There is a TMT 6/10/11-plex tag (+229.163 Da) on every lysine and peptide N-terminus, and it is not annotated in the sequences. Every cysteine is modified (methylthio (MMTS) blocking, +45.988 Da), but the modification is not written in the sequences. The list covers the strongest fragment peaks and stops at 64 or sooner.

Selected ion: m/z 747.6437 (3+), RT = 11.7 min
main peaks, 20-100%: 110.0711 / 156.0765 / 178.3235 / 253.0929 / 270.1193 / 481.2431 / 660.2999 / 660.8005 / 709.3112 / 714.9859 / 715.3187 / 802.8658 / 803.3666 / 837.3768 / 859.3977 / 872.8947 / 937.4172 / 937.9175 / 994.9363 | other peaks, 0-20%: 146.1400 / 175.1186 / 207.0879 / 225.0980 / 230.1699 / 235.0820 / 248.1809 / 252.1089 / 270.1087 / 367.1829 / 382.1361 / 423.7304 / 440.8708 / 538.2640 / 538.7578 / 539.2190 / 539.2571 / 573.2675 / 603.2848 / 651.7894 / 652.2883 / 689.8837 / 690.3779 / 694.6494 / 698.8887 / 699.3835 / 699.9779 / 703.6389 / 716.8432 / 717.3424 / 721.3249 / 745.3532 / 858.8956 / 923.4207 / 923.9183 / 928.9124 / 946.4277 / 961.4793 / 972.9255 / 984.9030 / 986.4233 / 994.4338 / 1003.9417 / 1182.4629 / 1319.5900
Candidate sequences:
* GHREHDNEDLGDS(ph)AENH [99%]
Formula: C83[13C]4H131N29[15N]O38P
Calculated mass: 2239.9083 Da
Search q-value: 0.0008
Organism: Mus musculus
Measured neutral mass: 2239.909 Da
Cleavage: one end was not made by the enzyme
Order not shown by the fragments: G1-H5, E8-D9, S13-E15
Identified fragments: 110.07 imm. H | 156.08 y1 | 660.80 b9++ isotope | 660.30 b9++ | 803.37 b12++ isotope | 481.24 b6++ | 937.92 b15-H3PO4++ isotope | 937.42 b15-H3PO4++ | 837.38 b13-H3PO4++ | 802.87 b12++ | 270.12 y2 | 714.99 precursor-H3PO4+++ | 253.09 y2-NH3 | 872.89 b14-H3PO4++ | 717.34 b10++ isotope | 745.35 b11++ | 230.17 intact tag | 961.48 b6 | 994.43 b16-H3PO4++ | 716.84 b10++ | 252.11 y2-H2O | 382.14 y3-NH3 | 1319.59 b9 | 1182.46 y11-H3PO4 | 423.73 b5++ | 651.79 b9-NH3++ | 538.26 b7++ | 539.22 y5-H3PO4

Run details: The sample was sourced from Mus musculus. Sample conditions: strain: C57BL/6J; material: quadriceps muscle; extract: TiO2 phosphopeptide enrichment (acetyl-lysine flow-through); sex: female; mixed groups: young, aged, aged + Corylin, pooled reference. Proteins were subjected to digestion with trypsin. Acquisition was done on Orbitrap Fusion Lumos.